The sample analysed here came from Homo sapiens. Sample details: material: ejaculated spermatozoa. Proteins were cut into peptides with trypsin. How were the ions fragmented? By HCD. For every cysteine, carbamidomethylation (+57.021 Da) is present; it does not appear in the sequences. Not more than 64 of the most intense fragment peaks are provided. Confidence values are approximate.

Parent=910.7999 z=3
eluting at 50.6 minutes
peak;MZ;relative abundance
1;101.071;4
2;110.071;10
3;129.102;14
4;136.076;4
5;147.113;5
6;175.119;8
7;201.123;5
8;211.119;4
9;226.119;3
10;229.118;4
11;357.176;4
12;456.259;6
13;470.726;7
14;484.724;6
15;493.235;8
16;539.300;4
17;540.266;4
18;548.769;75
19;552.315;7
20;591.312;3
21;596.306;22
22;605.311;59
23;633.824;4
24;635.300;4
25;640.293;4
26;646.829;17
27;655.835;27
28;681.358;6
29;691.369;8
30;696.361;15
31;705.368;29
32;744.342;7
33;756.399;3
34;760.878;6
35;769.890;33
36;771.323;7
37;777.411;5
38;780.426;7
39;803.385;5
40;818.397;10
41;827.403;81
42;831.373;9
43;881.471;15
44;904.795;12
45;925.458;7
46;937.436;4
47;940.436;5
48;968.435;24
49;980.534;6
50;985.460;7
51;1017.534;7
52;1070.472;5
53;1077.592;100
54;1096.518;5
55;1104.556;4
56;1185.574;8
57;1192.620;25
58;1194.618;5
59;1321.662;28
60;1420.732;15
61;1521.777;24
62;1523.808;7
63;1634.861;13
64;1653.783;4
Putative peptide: ARVECQSHKLTVEDPVTVEYITR
Match confidence: confident, 99%
PTMs: only the fixed ones
Molecular formula: C117H192N34O39S
Mass error: -1.0 ppm
From protein: Proteasome subunit alpha-type 8 (PSMA8, Q8TAA3)
Peak labels: y1 at 175.12, y4 at 552.32, y5 at 681.36, y6 at 780.43, y7 at 881.47, y8 at 980.53, y9 at 1077.59, y9 2+ at 539.30, y10 at 1192.62, y11 at 1321.66, y12 at 1420.73, y13 at 1521.78, y14 at 1634.86, b4 at 456.26, b6 at 744.34, b7 at 831.37, b8 at 968.44, b8 2+ at 484.72, b9 2+ at 548.77, b10 2+ at 605.31, b11 2+ at 655.84, b12 2+ at 705.37, b13 2+ at 769.89, b14 2+ at 827.40, b16 2+ at 925.46, b2-NH3 at 211.12, b10-H2O 2+ at 596.31, b11-H2O 2+ at 646.83, b12-H2O 2+ at 696.36, b13-H2O 2+ at 760.88, b14-H2O 2+ at 818.40, a7 at 803.39, a8 at 940.44, p-H2O 3+ at 904.80, internal TV at 201.12, internal VE at 229.12, immonium Q at 101.07, immonium H at 110.07, immonium Y at 136.08